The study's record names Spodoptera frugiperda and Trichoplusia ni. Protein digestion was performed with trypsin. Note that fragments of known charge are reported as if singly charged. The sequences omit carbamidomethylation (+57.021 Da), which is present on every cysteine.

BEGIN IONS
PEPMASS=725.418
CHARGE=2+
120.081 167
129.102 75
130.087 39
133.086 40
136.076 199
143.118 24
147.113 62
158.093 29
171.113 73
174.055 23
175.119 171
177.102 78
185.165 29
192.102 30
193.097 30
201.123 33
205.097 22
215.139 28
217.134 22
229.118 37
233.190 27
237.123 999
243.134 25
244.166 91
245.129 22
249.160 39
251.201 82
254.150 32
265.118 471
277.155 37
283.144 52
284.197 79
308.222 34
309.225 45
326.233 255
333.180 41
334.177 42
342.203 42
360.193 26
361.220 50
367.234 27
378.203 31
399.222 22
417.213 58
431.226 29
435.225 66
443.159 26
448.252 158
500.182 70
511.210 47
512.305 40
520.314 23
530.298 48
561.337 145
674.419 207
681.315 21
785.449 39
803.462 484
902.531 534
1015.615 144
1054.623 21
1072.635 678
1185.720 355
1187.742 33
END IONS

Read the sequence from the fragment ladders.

The neutral mass calculated from the precursor m/z 725.418 and charge 2+ is 1448.821 Da.

y series, C-terminal residue first, counted from water plus a proton (19.018):
y1 175.119: +156.101 = R
y3 361.220: +186.101 = tentatively S + V, order unknown
y4 448.252: +87.032 = S
y5 561.337: +113.085 = L/I
y6 674.419: +113.082 = L/I
y7 803.462: +129.043 = E
y8 902.531: +99.069 = V
y9 1015.615: +113.084 = L/I
y10 1072.635: +57.020 = G
y11 1185.720: +113.085 = L/I
Last y ion to MH+: 264.11 = tentatively T + Y, order unknown

b ions, from the N-terminus, starting at a proton (1.007):
b2 265.118: +264.111 = tentatively T + Y, order unknown
b3 378.203: +113.085 = L/I
b4 435.225: +57.022 = G

Sequence with mass gaps: [264.111]LGLVELLS[186.101]R. Leu and Ile weigh the same, so both are written L.

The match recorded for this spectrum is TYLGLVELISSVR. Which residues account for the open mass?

264.111 Da is TY, whose residues add up to 264.111.
186.101 Da is SV, whose residues add up to 186.100.
The peptide's calculated mass is 1448.824 Da.

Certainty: 99%
Assigned peaks:
136.076,Y immonium
143.118,int(LG-CO)
158.093,y1-NH3
171.113,int(LG)
175.119,y1
201.123,int(IS)
215.139,int(EL-CO)
229.118,int(VE)
237.123,a2
243.134,int(EL)
249.160,int(YL-CO)
265.118,b2
277.155,int(YL)
284.197,int(LGL)
334.177,int(YLG)
342.203,int(LVE)
360.193,b3-H2O
361.220,y3
378.203,b3
399.222,int(GLVE)
417.213,b4-H2O
431.226,y4-NH3
435.225,b4
448.252,y4
530.298,b5-H2O
561.337,y5
674.419,y6
785.449,y7-H2O
803.462,y7
902.531,y8
1015.615,y9
1054.623,y10-H2O
1072.635,y10
1185.720,y11